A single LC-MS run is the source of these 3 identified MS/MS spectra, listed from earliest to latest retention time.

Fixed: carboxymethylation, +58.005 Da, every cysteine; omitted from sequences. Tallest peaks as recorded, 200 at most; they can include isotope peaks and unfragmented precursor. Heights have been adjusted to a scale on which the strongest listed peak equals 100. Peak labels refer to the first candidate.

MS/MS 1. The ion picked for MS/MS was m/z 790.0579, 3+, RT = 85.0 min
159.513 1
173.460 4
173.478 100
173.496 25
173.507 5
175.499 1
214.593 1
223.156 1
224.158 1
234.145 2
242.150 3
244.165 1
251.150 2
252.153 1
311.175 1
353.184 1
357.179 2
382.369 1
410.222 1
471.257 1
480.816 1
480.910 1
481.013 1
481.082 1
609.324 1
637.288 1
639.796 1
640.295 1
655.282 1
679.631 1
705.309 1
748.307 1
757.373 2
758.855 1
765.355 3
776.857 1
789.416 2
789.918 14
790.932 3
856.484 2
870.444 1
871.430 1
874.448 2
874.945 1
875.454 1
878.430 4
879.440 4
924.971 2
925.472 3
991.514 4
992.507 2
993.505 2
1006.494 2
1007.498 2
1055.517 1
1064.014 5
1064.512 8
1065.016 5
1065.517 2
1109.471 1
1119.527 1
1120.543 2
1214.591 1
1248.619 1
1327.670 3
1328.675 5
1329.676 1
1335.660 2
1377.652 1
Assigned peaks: y2 (234.145), y5 (637.288), y6 (765.355), y7 (878.430), y8 (991.514), y15++ (874.448), y16++ (924.971), y17++ (1006.494), y18++ (1064.014), b2 (242.150), b3 (357.179), b11++ (639.796), b12 (1377.652), y19-NH3++ (1119.527), b11++ M+1 (640.295), y15++ M+1 (874.945), y15++ M+2 (875.454), y7 M+1 (879.440), y16++ M+1 (925.472), y18++ M+1 (1064.512), y18++ M+2 (1065.016), y18++ M+3 (1065.517)
Call: LQDYTGVEKDEVILQCEISK
Match probability: 0.90

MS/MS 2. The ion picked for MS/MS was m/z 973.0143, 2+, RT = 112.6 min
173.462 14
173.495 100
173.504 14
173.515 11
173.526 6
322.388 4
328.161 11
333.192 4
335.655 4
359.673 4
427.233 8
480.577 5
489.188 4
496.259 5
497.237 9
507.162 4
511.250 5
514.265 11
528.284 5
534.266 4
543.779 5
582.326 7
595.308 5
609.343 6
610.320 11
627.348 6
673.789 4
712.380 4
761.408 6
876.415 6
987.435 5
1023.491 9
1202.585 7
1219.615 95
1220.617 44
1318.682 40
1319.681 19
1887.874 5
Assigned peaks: y4 (534.266), y6 (761.408), y7 (876.415), y8 (1023.491), y10 (1219.615), y10++ (610.320), y11 (1318.682), b5 (528.284), b6 (627.348), y10-NH3 (1202.585), b5-NH3 (511.250), b6-H2O (609.343), int(VNN) (328.161), int(VNNV) (427.233), y10 M+1 (1220.617), y11 M+1 (1319.681)
Call: ISVNNVVPVFDNLMQQK
Match probability: 0.90

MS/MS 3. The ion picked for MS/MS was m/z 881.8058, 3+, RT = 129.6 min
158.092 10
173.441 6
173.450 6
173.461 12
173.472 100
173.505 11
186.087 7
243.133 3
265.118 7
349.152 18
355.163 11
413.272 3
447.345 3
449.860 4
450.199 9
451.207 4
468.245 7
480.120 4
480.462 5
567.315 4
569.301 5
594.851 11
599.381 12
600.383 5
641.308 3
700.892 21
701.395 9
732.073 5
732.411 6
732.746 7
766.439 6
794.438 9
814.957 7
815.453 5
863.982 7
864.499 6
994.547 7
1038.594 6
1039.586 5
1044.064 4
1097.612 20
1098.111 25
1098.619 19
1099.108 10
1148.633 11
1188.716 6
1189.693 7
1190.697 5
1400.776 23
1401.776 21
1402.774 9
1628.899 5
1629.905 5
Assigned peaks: y5 (599.381), y7++ (413.272), y10 (1188.716), y10++ (594.851), y12 (1400.776), y12++ (700.892), y16++ (863.982), y20++ (1097.612), b2 (186.087), b3 (349.152), b4 (450.199), a2 (158.092), int(PQE) (355.163), int(PQEI) (468.245), int(PQEIV) (567.315), b4 M+1 (451.207), y5 M+1 (600.383), y12++ M+1 (701.395), y20++ M+1 (1098.111), y20++ M+2 (1098.619), y12 M+1 (1401.776), y12 M+2 (1402.774)
Call: NAYTPQEIVGGIPDPEHLLPELLK
Match probability: 0.90

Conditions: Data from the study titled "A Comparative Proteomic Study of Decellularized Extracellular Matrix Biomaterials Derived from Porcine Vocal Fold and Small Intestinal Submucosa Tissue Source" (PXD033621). Biological source: Sus scrofa. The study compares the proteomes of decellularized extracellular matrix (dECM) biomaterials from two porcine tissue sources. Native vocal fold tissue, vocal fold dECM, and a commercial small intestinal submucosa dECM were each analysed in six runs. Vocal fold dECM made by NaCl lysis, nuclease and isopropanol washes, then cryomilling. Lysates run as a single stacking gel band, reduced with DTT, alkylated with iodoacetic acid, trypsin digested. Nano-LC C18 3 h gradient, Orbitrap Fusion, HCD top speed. Recorded for this sample: material: vocal fold; treatment: native (not decellularized). Proteins were subjected to digestion with trypsin. The mass spectrometer was Orbitrap Fusion.